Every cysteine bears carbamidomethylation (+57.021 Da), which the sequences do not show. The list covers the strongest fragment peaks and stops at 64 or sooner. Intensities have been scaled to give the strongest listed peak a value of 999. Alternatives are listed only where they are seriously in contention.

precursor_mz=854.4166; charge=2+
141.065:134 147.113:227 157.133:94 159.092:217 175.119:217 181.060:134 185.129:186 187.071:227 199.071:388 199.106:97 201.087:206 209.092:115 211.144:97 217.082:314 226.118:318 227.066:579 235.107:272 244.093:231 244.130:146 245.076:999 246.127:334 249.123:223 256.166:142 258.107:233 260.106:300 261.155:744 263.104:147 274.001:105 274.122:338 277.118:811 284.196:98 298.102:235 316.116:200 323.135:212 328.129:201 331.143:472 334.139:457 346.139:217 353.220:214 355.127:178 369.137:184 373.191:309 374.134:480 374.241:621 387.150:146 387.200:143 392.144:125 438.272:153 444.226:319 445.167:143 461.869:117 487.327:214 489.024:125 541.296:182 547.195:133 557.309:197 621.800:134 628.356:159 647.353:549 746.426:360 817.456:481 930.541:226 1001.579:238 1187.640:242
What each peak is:
- 147.113: y1
- 261.155: y2
- 374.241: y3
- 487.327: y4
- 647.353: y5
- 746.426: y6
- 817.456: y7
- 930.541: y8
- 1001.579: y9
- 1187.640: y11
- 245.076: b2
- 392.144: b3
- 244.130: y2-NH3
- 227.066: b2-H2O
- 374.134: b3-H2O
- 217.082: a2
- 256.166: int(ALA)
- 258.107: int(GEA)
- 284.196: int(LAV)
- 298.102: int(EGE-H2O)
- 316.116: int(EGE)
- 331.143: int(AVC)
- 334.139: int(FEG)
- 373.191: int(VCI)
- 387.150: int(EGEA)
- 444.226: int(LAVC)
Peptide matches:
1) EDFEGEALAVCILNK 99%
Mods: only the fixed ones
Mass error: +0.1 ppm
Explained intensity: 54%
Backbone bonds with an ion: 12 of 14
Species: Madurella mycetomatis
Termini: one end was not made by the enzyme

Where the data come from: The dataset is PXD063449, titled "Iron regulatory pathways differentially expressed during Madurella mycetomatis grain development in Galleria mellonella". Species of origin: Madurella mycetomatis. The digest was prepared with trypsin. Spectra were recorded on Q Exactive using HCD fragmentation.